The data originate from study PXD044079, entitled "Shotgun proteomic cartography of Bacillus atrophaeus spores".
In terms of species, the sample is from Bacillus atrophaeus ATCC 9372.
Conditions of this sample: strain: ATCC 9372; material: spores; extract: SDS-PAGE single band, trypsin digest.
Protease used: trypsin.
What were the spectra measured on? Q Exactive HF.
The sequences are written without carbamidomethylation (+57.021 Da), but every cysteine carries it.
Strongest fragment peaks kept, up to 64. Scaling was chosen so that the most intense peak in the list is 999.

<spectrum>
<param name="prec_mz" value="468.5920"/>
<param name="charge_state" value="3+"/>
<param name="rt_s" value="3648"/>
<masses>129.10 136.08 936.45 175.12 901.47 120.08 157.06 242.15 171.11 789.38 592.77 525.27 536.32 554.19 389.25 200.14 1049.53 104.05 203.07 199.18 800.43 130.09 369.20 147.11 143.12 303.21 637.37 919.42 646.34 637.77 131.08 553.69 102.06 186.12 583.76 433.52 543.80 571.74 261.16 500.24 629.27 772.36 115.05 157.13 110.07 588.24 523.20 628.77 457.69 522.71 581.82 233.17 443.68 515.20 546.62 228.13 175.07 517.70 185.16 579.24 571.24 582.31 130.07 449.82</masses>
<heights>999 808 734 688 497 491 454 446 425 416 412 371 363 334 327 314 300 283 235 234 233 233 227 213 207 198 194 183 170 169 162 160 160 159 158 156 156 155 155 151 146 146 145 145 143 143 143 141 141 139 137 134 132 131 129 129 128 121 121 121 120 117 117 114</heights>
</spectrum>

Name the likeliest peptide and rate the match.
LGAIIFNNEEKR - confident

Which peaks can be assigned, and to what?
936.45  y7
175.12  y1
120.08  imm F
242.15  b3
171.11  b2
789.38  y6
525.27  y8++
1049.53  y8
143.12  a2
303.21  y2
919.42  y7-NH3
102.06  imm E
772.36  y6-NH3
581.82  y9++
Likely co-fragmented peptide: SDDGKTYTFTIR (3+), giving b2 203.07, y3 389.25, y4 536.32, y5 637.37, y6 800.43, y7 901.47